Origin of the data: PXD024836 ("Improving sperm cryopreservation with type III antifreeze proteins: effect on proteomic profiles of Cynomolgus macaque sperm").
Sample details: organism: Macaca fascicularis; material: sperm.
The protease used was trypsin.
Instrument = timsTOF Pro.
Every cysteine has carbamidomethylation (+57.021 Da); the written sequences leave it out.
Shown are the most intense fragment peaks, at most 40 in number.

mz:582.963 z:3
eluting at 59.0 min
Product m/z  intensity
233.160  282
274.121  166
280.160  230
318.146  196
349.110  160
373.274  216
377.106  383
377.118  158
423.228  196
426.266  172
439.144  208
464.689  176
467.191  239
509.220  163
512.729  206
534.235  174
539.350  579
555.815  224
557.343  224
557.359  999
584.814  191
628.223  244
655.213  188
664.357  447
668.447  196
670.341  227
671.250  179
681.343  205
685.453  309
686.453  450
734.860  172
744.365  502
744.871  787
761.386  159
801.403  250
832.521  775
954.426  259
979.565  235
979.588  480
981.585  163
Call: FLCSEMFFKPSLIK
Certainty: very high, 99%
Modifications: only the fixed ones | Theoretical neutral mass: 1745.8885 Da | Explained intensity: 40% | Bond coverage: 6 of 13 | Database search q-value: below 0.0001 | Measured neutral mass: 1745.867 Da | Order taken from the database: F1-E5, P10-S11, L12-K14
Matched peaks: 557.359 y5, 832.521 y7, 539.350 y5-H2O, 979.588 y8, 377.106 int CSE, 685.453 y6, 233.160 a2, 555.815 y9 2+, 373.274 y3, 426.266 int KPSL, 734.860 y12-H2O 2+, 274.121 int LC